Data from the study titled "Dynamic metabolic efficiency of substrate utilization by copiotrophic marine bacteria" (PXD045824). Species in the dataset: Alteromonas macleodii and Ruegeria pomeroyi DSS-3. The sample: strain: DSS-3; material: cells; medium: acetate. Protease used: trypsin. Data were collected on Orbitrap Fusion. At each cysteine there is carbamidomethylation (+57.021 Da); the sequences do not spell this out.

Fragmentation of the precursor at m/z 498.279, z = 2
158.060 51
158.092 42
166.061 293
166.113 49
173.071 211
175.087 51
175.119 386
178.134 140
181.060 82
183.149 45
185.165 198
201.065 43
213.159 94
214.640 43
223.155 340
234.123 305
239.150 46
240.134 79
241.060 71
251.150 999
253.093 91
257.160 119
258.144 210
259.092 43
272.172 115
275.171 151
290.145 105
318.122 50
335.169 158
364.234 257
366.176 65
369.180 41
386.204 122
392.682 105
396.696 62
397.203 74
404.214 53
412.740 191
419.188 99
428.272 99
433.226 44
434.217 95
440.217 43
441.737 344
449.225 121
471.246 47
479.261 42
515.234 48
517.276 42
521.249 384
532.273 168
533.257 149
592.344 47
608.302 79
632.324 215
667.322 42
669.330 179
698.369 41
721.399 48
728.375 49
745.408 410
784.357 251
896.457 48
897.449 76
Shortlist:
1. LHLVEEQK, confident, 99%
Chemical formula: C44H74N12O14
Theoretical neutral mass: 994.5447 Da
Explained intensity: 41%
Bond coverage: 6 of 7
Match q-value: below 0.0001
From protein: Transcriptional regulator, GntR family (SPO1553, Q5LT61)
Protein positions: 226-233
Measured neutral mass: 994.543 Da
Residues whose order the peaks leave open: Q7-K8
Fragment matches: {"223.155": "a(2)+", "251.150": "b(2)+", "257.160": "y(2)-H2O+", "258.144": "y(2)-NH3+", "275.171": "y(2)+", "364.234": "b(3)+", "386.204": "y(3)-H2O+", "404.214": "y(3)+", "433.226": "y(7)-NH3++", "441.737": "y(7)++", "471.246": "internal LVEE", "479.261": "internal HLVE", "533.257": "y(4)+", "592.344": "b(5)+", "632.324": "y(5)+", "728.375": "y(6)-NH3+", "745.408": "y(6)+"}
Probable co-eluting peptide: VLDHIEDR (2+), giving y(1)+ 175.119, b(2)+ 213.159, y(2)+ 290.145, y(3)+ 419.188, y(4)+ 532.273, y(5)+ 669.330, y(6)+ 784.357